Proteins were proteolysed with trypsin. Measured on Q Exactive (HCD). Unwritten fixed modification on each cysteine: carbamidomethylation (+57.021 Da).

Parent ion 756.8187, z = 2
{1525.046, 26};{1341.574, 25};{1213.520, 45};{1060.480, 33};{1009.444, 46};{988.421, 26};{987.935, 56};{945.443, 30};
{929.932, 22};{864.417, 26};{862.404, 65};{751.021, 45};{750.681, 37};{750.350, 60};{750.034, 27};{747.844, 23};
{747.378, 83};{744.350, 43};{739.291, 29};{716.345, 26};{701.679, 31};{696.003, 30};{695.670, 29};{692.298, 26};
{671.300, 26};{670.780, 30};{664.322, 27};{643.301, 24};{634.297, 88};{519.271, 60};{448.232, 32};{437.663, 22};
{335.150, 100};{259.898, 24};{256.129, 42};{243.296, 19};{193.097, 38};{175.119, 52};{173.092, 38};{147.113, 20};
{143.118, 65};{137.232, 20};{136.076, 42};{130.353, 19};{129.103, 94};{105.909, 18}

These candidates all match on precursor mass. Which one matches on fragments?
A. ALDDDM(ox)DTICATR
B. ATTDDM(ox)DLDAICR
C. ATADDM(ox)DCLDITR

It is B, ATTDDM(ox)DLDAICR. b and y ions with a match: 1 for A, 10 for B and 3 for C.

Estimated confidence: very high
Peak identities:
173.092: b2+
175.119: y1+
256.129: b3-H2O+
335.150: y2+
448.232: y3+
519.271: y4+
634.297: y5+
670.780: y11++
747.378: y6+
862.404: y7+
945.443: y8-CH4SO+
1009.444: y8+